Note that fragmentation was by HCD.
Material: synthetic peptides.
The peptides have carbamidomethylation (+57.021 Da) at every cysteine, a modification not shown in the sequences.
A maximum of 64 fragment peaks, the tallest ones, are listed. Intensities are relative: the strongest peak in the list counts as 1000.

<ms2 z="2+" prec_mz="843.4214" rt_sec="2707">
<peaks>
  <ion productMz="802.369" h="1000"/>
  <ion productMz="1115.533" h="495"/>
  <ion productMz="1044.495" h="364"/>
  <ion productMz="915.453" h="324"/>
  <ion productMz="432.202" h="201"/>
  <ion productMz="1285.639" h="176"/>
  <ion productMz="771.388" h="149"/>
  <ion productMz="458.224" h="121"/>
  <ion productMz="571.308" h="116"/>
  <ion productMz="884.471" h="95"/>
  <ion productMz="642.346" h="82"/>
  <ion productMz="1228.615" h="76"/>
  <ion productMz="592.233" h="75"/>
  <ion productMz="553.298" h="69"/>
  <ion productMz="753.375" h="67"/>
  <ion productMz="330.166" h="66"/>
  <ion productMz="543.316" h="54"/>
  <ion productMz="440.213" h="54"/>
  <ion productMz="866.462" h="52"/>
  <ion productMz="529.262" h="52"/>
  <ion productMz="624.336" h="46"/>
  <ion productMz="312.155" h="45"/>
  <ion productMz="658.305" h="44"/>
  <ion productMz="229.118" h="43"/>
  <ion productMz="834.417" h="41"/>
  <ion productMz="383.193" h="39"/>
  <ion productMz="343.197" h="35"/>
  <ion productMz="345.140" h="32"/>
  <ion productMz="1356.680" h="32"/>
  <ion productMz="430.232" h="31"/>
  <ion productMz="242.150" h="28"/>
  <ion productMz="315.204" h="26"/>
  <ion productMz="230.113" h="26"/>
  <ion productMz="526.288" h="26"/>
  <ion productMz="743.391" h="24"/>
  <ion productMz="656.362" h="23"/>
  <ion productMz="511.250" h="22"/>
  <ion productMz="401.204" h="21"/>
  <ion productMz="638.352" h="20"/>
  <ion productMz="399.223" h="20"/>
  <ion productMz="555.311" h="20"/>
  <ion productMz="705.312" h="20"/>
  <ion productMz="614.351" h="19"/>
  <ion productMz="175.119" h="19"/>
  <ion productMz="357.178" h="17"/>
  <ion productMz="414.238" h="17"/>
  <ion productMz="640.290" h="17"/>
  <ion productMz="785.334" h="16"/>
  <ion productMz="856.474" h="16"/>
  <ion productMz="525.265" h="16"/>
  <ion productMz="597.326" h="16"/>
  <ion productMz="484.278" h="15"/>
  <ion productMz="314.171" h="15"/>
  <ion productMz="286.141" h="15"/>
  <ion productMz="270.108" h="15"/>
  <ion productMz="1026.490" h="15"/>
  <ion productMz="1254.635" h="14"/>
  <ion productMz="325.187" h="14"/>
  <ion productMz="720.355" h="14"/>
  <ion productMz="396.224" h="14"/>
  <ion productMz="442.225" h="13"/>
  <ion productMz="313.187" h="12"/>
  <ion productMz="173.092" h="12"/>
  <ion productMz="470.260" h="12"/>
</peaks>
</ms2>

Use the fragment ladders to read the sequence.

The precursor sits at m/z 843.4214 with charge 2+, so the neutral mass is 1684.828 Da.

y series, C-terminal end first, starting from the mass of water plus a proton (19.018):
y1 175.119: +156.101 = R
y3 432.202: +257.083 = a gap that fits C(+57.02) + P, or E + Q (order open)
y4 592.233: +160.031 = C(+57.02)
y5 705.312: +113.079 = L/I
y6 802.369: +97.057 = P
y7 915.453: +113.084 = L/I
y8 1044.495: +129.042 = E
y9 1115.533: +71.038 = A
y10 1228.615: +113.082 = L/I
y11 1285.639: +57.024 = G
y12 1356.680: +71.041 = A
What remains between the final y ion and the whole peptide (MH+)? 329.16 = a gap (residues unknown)

b series from the N-terminal end, starting value H+ (1.007):
b2 229.118: +228.111 = a gap that fits D + L/I, or E + V, or M + P (order open)
b3 330.166: +101.048 = T
b4 401.204: +71.038 = A
b5 458.224: +57.020 = G
b6 571.308: +113.084 = L/I
b7 642.346: +71.038 = A
b8 771.388: +129.042 = E
b9 884.471: +113.083 = L/I
b 1254.635: +370.164 = a gap (residues unknown)
Remainder from the last b ion to MH+ minus water: 413.19 = a gap (residues unknown)

These steps get as far as <gap 228.111>TAGLAELPLC<gap 257.083>R, leaving the gaps open. L stands for leucine or isoleucine, which have the same mass.

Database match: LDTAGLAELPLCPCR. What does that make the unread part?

- LD: calculated 228.111, observed 228.111
- PC(cam): calculated 257.083, observed 257.083
Calculated mass 1684.828 Da; observed 1684.828 Da.

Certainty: secure
Matched peaks: 802.37 -> y6; 1115.53 -> y9; 1044.50 -> y8; 915.45 -> y7; 432.20 -> y3; 1285.64 -> y11; 771.39 -> b8; 458.22 -> b5; 571.31 -> b6; 884.47 -> b9; 642.35 -> b7; 1228.62 -> y10; 592.23 -> y4; 553.30 -> b6-H2O; 753.38 -> b8-H2O; 330.17 -> b3; 543.32 -> a6; 440.21 -> b5-H2O; 866.46 -> b9-H2O; 624.34 -> b7-H2O; 312.16 -> b3-H2O; 229.12 -> b2; 834.42 -> p-H2O++; 383.19 -> b4-H2O; 343.20 -> TAGL internal; 345.14 -> DTAG internal; 1356.68 -> y12; 430.23 -> a5; 242.15 -> AGL internal; 230.11 -> TAG internal; 743.39 -> a8; 401.20 -> b4; 705.31 -> y5; 614.35 -> a7; 175.12 -> y1; 856.47 -> a9; 314.17 -> LAE internal; 1026.49 -> y8-H2O; 1254.64 -> b12; 720.36 -> y13-H2O++; 313.19 -> AGLA internal; 173.09 -> TA internal